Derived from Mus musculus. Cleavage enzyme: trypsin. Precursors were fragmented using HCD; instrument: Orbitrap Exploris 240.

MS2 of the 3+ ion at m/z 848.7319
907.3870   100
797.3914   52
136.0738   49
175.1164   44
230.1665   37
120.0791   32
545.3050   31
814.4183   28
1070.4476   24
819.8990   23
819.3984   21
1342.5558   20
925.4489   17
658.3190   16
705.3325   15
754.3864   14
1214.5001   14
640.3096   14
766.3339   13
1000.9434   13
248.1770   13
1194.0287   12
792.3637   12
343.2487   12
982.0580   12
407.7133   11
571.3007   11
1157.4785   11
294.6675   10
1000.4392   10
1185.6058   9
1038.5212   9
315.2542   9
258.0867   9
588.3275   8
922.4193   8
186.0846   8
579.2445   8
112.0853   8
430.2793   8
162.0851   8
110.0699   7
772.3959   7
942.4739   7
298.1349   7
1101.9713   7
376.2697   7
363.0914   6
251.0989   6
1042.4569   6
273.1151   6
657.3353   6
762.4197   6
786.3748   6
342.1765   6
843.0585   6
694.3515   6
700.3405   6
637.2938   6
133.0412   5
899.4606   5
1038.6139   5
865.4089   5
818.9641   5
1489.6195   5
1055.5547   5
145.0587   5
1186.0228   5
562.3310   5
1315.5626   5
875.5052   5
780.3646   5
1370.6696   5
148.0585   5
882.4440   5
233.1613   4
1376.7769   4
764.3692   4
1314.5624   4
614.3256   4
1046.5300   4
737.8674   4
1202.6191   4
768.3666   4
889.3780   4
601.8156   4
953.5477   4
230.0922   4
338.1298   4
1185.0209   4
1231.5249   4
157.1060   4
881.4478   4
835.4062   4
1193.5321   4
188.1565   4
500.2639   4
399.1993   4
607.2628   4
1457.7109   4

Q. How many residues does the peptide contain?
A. It contains 19 residues.

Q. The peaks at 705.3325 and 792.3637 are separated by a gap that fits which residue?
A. The gap is 87.0312, which matches serine (S), residue mass 87.0320.

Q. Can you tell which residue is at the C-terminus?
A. R = arginine.

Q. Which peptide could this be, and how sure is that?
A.
- [TMT6plex]-LSDC[Carbamidomethyl]SDYSGQFLQPEAWRR | very strong, 99%

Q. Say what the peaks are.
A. 112.09 R-NH3 immonium, 120.08 F immonium, 133.04 C(cam) immonium, 136.07 Y immonium, 145.06 SG internal, 157.11 y1-H2O, 175.12 y1, 186.08 GQ internal, 230.17 whole tag, 251.10 YS internal, 273.12 SGQ internal, 294.67 y4++, 298.13 PEA internal, 315.25 a1, 343.25 b1, 363.09 SDC[Carbamidomethyl] internal, 399.20 y6-NH3++, 407.71 y6++, 430.28 b2, 500.26 y3-NH3, 545.31 b3, 571.30 y4-NH3, 588.33 y4, 601.82 y9++, 640.31 PEAWR internal, 657.34 y10-NH3++, 694.35 y11++, 700.34 y5-NH3, 705.33 b4, 737.87 y12++, 764.37 a5, 792.36 b5, 797.39 y6-NH3, 814.42 y6, 819.40 y13++, 819.90 y13++ isotope, 843.06 p-NH3+++, 889.38 b6-H2O, 907.39 b6, 925.45 y7-NH3, 942.47 y7, 1000.44 y16++, 1000.94 y16++ isotope, 1038.52 y8-NH3, 1042.46 a7, 1055.55 y8, 1070.45 b7, 1157.48 b8, 1185.61 y9-NH3, 1202.62 y9, 1214.50 b9, 1314.56 a10, 1315.56 a10 isotope, 1342.56 b10, 1370.67 y11-NH3, 1457.71 y12-NH3, 1489.62 b11